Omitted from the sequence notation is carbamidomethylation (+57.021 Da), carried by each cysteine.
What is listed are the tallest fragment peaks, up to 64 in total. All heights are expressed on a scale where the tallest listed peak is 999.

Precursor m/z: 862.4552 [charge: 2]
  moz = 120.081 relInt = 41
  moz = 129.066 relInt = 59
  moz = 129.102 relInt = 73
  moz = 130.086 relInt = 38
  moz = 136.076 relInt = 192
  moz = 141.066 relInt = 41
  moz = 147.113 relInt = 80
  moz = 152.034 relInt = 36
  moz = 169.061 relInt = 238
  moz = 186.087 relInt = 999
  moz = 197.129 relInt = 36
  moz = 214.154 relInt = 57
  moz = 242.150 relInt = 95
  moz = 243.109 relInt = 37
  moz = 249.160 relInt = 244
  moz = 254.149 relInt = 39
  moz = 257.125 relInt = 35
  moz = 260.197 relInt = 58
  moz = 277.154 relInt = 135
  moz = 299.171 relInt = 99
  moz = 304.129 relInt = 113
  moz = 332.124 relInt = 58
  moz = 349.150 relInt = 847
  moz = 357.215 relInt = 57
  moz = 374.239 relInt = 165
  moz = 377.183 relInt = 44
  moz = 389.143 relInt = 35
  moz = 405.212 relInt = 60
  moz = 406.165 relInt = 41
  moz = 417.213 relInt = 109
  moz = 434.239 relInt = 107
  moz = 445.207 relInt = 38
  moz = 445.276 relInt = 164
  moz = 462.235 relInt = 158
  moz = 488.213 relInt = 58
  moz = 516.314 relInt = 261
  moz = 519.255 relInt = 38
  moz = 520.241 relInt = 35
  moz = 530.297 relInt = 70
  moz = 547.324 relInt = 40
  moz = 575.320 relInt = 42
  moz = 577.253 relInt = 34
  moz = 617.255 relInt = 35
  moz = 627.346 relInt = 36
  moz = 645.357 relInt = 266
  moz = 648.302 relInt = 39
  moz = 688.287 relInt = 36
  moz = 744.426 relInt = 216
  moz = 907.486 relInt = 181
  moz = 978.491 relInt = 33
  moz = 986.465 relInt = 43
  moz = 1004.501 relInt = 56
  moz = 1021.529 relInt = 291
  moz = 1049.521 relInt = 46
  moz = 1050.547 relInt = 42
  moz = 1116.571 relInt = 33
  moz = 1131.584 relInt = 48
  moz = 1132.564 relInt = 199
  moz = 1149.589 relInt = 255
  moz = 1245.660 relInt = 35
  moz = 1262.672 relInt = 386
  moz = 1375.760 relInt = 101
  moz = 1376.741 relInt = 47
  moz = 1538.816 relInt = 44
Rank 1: GQYILQNYVEAANLK
Conf.: near certain
Could also be: none
PTMs: none; Formula: C78H122N20O24; Intensity explained: 85%; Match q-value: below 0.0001; Observed mass: 1722.896 Da; Residues the ladder does not order: G1-Q2
Peak labels:
y1+	147.11
y2+	260.20
y3+	374.24
y4+	445.28
y5+	516.31
y6+	645.36
y7+	744.43
y8+	907.49
y9+	1021.53
y10+	1149.59
y11+	1262.67
y12+	1375.76
y13+	1538.82
b2+	186.09
b3+	349.15
b4+	462.24
b5+	575.32
y1-H2O+	129.10
y1-NH3+	130.09
y3-NH3+	357.22
y6-H2O+	627.35
y9-NH3+	1004.50
y10-H2O+	1131.58
y10-NH3+	1132.56
b2-NH3+	169.06
b3-NH3+	332.12
b4-NH3+	445.21
a4+	434.24
a5+	547.32
internal LQ-CO	214.15
internal LQ	242.15
internal QN	243.11
internal YI-CO	249.16
internal AAN	257.13
internal YI	277.15
internal ANL	299.17
internal NYV	377.18
internal QYI	405.21
internal LQNY	519.26
imm Y	136.08

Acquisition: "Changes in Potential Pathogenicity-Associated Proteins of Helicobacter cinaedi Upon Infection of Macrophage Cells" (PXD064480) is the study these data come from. Species sampled: Helicobacter cinaedi CCUG 18818 = ATCC BAA-847. Bacterial cells lysed in SDS/urea, reduced with DTT, alkylated with iodoacetamide, trypsin digested, StageTip desalted; nanoLC on 50 cm C18 column, Q Exactive HF-X DDA top-15 HCD; Mascot and X! Tandem search. Conditions of this sample: strain: ATCC BAA-847. Digestion: trypsin.